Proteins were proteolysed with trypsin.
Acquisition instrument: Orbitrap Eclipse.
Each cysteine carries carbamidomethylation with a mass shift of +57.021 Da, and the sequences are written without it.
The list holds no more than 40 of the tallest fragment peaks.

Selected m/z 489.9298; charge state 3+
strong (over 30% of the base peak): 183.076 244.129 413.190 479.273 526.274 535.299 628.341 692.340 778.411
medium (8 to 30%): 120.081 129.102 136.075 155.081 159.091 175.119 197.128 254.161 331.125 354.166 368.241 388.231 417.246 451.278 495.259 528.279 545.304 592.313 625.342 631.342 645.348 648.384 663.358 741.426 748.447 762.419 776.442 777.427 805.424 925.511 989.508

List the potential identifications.
* RPPQPSIM(ox)QIER	99%

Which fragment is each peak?
| m/z | ion |
|---|---|
| 175.119 | y1 |
| 417.246 | y3 |
| 545.304 | y4 |
| 692.340 | y5 |
| 805.424 | y6 |
| 989.508 | y8 |
| 495.259 | y8^2+ |
| 254.161 | b2 |
| 479.273 | b4 |
| 663.358 | b6 |
| 776.442 | b7 |
| 526.274 | b9^2+ |
| 528.279 | y4-17 |
| 628.341 | y5-64 |
| 741.426 | y6-64 |
| 925.511 | y8-64 |
| 645.348 | b6-18 |
| 451.278 | a4 |
| 748.447 | a7 |

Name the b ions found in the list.
b2, b4, b6, b7 and b9.

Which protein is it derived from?
NAD(P)H dehydrogenase subunit CRR3, chloroplastic (KIW84_061244, A0A9D4W570, Pisum sativum), residues 89 to 100.

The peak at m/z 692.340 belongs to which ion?
That peak, m/z 692.340, is y5: the last 5 residues (MQIER), charge 1+.

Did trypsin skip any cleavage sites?
None.